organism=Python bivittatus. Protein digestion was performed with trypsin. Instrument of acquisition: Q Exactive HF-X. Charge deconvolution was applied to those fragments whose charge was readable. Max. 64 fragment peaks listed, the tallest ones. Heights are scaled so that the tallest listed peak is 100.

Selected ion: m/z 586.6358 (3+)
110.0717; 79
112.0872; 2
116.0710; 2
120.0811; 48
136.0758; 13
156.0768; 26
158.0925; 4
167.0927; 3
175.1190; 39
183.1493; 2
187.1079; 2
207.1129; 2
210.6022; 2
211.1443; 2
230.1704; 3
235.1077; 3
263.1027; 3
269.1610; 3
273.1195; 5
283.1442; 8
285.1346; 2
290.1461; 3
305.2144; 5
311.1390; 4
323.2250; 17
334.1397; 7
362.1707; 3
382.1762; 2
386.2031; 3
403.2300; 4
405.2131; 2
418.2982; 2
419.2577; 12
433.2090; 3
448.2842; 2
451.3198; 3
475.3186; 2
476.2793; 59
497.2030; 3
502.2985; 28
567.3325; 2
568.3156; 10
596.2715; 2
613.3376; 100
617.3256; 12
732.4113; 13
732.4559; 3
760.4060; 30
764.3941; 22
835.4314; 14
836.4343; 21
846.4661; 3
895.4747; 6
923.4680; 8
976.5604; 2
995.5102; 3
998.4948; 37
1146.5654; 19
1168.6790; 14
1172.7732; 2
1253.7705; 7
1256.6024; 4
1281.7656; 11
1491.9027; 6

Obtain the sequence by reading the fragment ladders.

A neutral mass of 1756.886 Da follows from the precursor at m/z 586.6358 with charge 3+.

y ladder from the C-terminus, baseline water + proton = 19.018:
y1 175.1190: +156.1012 = R
y2 290.1461: +115.0271 = D
y3 403.2300: +113.0839 = L/I
y4 502.2985: +99.0685 = V
y5 617.3256: +115.0271 = D
y6 764.3941: +147.0685 = F
y7 835.4314: +71.0373 = A
y8 998.4948: +163.0634 = Y
Subtract the last y ion from the whole peptide (MH+): 759.40 = a gap, left open

b fragments, read from the N-terminus, starting with one proton (1.007):
b1 419.2577: +418.2504 = N with the terminal +304.21
b2 476.2793: +57.0216 = G
b3 613.3376: +137.0583 = H
b4 760.4060: +147.0684 = F
b5 923.4680: +163.0620 = Y
b(n) 1256.6024: +333.1344 = a gap that could be F + W, or M(+15.99) + W

The peptide assignment is [+304.2071]-NGHFYAFDVIDR, for which the calculated mass is 1756.886 Da. The steps do not tell L from I, so the letters chosen there are not shown by the ladders.

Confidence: very high, 99%
Ion assignments: 110.0717 = immonium H, 112.0872 = immonium R-NH3, 120.0811 = immonium F, 136.0758 = immonium Y, 158.0925 = y1-NH3, 175.1190 = y1, 207.1129 = int YA-CO, 235.1077 = int YA, 263.1027 = int FD, 273.1195 = y2-NH3, 283.1442 = int FY-CO, 285.1346 = int HF, 290.1461 = y2, 305.2144 = intact tag, 311.1390 = int FY, 334.1397 = int AFD, 362.1707 = int FDV, 382.1762 = int FYA, 386.2031 = y3-NH3, 403.2300 = y3, 419.2577 = b1, 433.2090 = int AFDV, 448.2842 = a2, 476.2793 = b2, 497.2030 = int YAFD, 502.2985 = y4, 613.3376 = b3, 617.3256 = y5, 732.4113 = a4, 760.4060 = b4, 764.3941 = y6, 835.4314 = y7, 895.4747 = a5, 923.4680 = b5, 998.4948 = y8, 1256.6024 = b8